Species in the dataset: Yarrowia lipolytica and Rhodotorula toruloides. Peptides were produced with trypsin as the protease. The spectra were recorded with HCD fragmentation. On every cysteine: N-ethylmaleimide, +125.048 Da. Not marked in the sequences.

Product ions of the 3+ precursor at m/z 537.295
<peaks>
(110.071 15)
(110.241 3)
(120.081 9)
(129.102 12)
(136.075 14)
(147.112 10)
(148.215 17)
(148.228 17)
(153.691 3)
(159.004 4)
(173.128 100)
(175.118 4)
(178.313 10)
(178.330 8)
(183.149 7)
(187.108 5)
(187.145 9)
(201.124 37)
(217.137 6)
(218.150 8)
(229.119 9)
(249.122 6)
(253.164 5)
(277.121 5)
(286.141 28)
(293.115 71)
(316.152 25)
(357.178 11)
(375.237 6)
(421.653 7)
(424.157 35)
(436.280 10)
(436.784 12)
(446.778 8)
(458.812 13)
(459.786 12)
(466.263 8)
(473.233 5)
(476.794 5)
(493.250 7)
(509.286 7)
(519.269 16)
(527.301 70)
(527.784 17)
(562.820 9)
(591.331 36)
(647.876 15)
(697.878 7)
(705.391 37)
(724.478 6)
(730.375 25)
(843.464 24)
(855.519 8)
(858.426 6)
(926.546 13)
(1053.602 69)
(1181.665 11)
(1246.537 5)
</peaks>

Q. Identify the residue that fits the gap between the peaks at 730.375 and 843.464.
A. Observed 113.089, residue mass 113.084, matched to leucine or isoleucine (L/I).

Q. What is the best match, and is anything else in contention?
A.
- TVDIGAPILSMHSIR (very strong)

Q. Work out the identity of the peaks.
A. 110.071 = immonium H, 173.128 = a2, 175.118 = y1, 201.124 = b2, 229.119 = internal-DI, 286.141 = internal-DIG, 316.152 = b3, 357.178 = y6-NH3^2, 375.237 = y3, 527.301 = y9^2, 562.820 = y10^2, 591.331 = y11^2, 647.876 = y12^2, 705.391 = y13^2, 730.375 = y6, 843.464 = y7, 1053.602 = y9, 1181.665 = y11